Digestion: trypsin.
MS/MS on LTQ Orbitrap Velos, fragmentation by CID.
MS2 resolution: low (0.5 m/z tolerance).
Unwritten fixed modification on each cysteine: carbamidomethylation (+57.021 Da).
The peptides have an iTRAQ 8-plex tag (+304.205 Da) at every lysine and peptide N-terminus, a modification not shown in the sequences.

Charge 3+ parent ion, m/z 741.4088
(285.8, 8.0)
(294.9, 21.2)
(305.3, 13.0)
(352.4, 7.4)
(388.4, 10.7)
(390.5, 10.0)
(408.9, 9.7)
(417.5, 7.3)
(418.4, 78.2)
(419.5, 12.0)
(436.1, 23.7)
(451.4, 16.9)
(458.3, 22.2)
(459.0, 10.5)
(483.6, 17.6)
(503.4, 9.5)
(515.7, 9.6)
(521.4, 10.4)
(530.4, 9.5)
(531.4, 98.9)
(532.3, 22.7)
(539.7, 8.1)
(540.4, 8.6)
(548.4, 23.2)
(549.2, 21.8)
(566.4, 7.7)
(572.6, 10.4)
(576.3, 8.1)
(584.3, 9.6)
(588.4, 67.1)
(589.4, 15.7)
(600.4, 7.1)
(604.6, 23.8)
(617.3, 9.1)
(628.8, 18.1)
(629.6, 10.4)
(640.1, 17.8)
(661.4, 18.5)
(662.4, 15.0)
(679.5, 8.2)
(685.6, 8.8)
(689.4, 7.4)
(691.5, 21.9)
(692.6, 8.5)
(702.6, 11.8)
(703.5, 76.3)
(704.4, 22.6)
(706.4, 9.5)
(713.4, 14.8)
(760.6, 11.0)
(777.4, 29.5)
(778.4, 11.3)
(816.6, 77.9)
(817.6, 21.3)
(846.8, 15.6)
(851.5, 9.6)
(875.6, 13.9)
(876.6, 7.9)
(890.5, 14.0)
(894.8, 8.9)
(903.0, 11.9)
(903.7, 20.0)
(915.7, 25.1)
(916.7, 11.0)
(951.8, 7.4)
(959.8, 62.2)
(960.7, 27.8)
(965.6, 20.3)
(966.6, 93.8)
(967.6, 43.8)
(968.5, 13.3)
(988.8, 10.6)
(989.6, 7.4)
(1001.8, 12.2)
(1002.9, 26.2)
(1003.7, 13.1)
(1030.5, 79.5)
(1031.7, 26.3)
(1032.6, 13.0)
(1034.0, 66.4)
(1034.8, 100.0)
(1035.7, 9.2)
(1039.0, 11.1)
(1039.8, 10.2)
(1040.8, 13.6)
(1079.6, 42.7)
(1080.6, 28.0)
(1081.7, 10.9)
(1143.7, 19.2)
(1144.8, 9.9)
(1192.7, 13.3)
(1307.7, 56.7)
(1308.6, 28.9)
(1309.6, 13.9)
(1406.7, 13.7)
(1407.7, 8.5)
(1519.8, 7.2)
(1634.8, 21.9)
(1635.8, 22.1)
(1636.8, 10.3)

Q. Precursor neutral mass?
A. Result 2221.205 Da; calc: (m/z − 1.00728) × 3.

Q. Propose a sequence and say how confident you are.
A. LICCDILDVLDKH
Estimated probability: 0.99
Next best: nothing close

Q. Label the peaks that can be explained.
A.
y2(2+) 294.9
y3(2+) 352.4
y4(2+) 408.9
b1 418.4
b1 M+1 419.5
y9(3+) or y5(2+) 458.3
a2 503.4
b2 or b6-18(2+) 531.4
b6(2+) 540.4
y7(2+) 572.6
y2 588.4
y2 M+1 589.4
b3 691.5
b3 M+1 692.6
y3 703.5
y3 M+1 704.4
b10(2+) 760.6
y4 816.6
y4 M+1 817.6
y11(2+) 846.8
b4 851.5
y12(2+) 903.0
y5 915.7
y5 M+1 916.7
b5 966.6
b5 M+1 967.6
y6 1030.5
y6 M+1 1031.7
b12(2+) 1034.0
b6 1079.6
b6 M+1 1080.6
y7 1143.7
y7 M+1 1144.8
b7 1192.7
b8 1307.7
b8 M+1 1308.6
b9 1406.7
b9 M+1 1407.7
b10 1519.8

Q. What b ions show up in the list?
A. b1, b3, b4, b5, b6, b7, b8, b9, b10 and b12.

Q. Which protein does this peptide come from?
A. 14-3-3 protein epsilon (Ywhae, P62260, Rattus norvegicus), residues 95 to 107.

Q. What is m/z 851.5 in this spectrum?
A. m/z 851.5 = b4; the first 4 residues (LICC), charge 1+.